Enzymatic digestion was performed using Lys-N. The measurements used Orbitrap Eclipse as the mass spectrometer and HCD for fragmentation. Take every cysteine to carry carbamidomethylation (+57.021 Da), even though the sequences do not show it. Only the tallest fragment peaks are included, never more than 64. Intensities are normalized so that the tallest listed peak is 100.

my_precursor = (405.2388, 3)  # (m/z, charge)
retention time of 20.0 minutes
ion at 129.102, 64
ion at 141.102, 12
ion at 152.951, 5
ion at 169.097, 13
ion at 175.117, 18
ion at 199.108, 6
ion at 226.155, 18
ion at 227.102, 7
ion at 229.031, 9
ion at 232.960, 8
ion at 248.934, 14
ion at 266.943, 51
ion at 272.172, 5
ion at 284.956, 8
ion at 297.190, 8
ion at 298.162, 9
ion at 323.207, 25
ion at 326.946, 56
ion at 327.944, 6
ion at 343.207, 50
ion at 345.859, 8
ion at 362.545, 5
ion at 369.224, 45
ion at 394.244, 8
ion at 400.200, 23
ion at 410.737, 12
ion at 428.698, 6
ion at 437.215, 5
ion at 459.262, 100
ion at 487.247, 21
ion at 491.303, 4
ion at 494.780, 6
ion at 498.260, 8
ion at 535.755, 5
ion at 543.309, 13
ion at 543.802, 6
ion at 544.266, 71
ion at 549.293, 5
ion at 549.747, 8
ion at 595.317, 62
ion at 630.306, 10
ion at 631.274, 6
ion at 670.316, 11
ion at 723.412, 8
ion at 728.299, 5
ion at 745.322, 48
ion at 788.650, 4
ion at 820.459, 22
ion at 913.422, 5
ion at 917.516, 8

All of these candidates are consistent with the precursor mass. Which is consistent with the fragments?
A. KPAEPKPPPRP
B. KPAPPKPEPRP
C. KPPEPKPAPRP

Option: B; peptide: KPAPPKPEPRP. Matched b and y ions by option: 8 for A, 15 for B and 7 for C.

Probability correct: 99%
Explained peaks: y8(2+) (459.262), y5 (595.317), y3 (369.224), int. PPK (323.207), y7 (820.459), b2 (226.155), y10(2+) (543.309), y7(2+) (410.737), y5(2+) (298.162), b4 (394.244), y6 (723.412), y4 (498.260), b3 (297.190), y8 (917.516), y9(2+) (494.780), y2 (272.172)